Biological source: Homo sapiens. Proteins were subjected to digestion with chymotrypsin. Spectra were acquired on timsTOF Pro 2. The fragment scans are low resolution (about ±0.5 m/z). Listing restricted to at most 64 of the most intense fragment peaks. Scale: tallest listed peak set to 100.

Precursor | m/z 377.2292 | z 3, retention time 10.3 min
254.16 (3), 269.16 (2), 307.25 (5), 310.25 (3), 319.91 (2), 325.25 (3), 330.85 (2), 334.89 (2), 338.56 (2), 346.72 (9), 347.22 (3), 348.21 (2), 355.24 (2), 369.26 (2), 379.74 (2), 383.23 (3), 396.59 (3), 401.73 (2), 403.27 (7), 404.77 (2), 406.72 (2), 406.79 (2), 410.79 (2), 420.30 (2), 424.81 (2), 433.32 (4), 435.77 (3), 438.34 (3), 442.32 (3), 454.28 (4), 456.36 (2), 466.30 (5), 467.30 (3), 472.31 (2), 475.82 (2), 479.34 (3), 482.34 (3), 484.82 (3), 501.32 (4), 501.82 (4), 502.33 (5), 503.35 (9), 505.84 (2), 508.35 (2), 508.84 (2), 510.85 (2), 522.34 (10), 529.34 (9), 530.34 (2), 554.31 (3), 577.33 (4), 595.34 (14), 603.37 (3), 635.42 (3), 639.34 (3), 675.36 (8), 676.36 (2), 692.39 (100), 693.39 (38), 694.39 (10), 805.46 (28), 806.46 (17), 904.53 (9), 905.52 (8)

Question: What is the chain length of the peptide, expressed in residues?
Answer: 9 amino acid residues.

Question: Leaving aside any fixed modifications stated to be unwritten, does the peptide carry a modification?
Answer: Negative.

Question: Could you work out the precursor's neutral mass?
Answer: 1128.666 Da, from (m/z − 1.00728) × 3.

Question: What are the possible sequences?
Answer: KPVIPERKY - 98%

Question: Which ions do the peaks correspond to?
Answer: 307.25 b3-18, 310.25 y2, 325.25 b3, 346.72 y5^2, 403.27 y6^2, 410.79 b7^2, 420.30 b4-18, 438.34 b4, 466.30 y3, 501.32 y8^2, 595.34 y4, 692.39 y5, 693.39 y5 isotope, 805.46 y6, 806.46 y6 isotope, 904.53 y7